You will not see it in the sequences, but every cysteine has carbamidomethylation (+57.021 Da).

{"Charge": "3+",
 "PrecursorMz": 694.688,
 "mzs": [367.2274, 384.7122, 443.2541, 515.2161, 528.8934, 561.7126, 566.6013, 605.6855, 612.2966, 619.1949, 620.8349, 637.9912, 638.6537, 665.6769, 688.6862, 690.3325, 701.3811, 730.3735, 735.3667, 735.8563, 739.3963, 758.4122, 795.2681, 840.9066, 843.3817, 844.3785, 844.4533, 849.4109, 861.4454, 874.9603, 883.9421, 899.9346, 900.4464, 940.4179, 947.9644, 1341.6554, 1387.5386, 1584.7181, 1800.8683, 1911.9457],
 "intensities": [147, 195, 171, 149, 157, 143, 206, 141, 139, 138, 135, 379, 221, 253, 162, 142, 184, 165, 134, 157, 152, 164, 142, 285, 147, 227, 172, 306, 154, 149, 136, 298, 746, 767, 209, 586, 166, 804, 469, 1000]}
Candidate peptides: {"AVLTIDEKGSKPSTNSCFK": "90%"}
Chemical formula: C89H148N24O31S
Calculated monoisotopic mass: 2081.0463 Da
Explained intensity: 37%
Backbone bonds with an ion: 5 of 18
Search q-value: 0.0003
Protein match: Alpha-1-antitrypsin 1-6 (Serpina1f, Q9DCQ7)
Position in protein: 354-372
Protein's organism: Mus musculus
Precursor neutral mass: 2081.042 Da
Fragment annotation: 940.4179 (y8), 1584.7181 (y14), 849.4109 (y15++), 899.9346 (y16++), 1911.9457 (y17), 637.9912 (y17+++), 947.9644 (y17-NH3++), 688.6862 (p-H2O+++)

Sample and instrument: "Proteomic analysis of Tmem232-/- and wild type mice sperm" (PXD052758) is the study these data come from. The biological material was derived from Mus musculus. The sample: material: sperm from caudal epididymis; time: 8 weeks old; multiplexed genotypes: Tmem232 knockout and wild type. The protease here was trypsin. What were the spectra measured on? timsTOF Pro. Fragment peaks have been charge-reduced to 1+ wherever their charge could be determined.